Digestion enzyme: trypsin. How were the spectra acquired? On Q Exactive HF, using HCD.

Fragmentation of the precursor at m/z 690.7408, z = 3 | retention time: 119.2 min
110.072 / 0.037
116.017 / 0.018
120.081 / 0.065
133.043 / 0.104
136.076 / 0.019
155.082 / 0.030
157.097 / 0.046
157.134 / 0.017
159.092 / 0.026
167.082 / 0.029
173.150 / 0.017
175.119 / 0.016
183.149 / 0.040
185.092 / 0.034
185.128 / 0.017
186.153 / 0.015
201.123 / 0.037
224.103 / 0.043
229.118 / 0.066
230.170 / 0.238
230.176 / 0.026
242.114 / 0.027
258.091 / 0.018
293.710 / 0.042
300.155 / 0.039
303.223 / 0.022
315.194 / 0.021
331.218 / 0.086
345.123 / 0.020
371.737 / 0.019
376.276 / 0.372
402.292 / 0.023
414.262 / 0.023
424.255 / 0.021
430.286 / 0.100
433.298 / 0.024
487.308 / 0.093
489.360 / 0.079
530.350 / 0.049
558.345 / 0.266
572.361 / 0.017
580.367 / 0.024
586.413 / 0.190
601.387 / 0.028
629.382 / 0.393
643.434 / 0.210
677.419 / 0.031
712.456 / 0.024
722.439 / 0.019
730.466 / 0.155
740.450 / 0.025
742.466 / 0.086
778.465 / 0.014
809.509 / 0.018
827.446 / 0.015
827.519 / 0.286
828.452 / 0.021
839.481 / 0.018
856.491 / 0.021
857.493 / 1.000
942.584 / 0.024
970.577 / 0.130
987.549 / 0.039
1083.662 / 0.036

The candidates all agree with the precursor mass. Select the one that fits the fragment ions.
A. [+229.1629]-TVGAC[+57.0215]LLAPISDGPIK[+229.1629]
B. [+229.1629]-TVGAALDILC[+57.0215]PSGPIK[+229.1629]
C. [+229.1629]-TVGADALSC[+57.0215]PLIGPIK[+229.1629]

Choice B, [+229.1629]-TVGAALDILC[+57.0215]PSGPIK[+229.1629].

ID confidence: 0.99
Ion assignments: 133.043 [imm C(cam)], 155.082 [int. GP], 157.097 [int. VG], 157.134 [int. AL-CO], 167.082 [int. PS-H2O], 185.092 [int. PS], 185.128 [int. AL], 201.123 [int. LD-CO], 224.103 [int. PSG-H2O], 229.118 [int. LD], 230.170 [intact tag], 242.114 [int. PSG], 258.091 [int. C[+57.0215]P], 293.710 [y3++], 300.155 [int. ALD], 303.223 [a1], 331.218 [b1], 345.123 [int. C[+57.0215]PS], 376.276 [y1], 402.292 [a2], 414.262 [y6++], 430.286 [b2], 487.308 [b3], 489.360 [y2], 530.350 [a4], 558.345 [b4], 586.413 [y3], 601.387 [a5], 629.382 [b5], 643.434 [y4], 712.456 [y5-H2O], 730.466 [y5], 742.466 [b6], 809.509 [y6-H2O], 827.519 [y6], 839.481 [b7-H2O], 857.493 [b7], 942.584 [a8], 970.577 [b8], 987.549 [y7], 1083.662 [b9]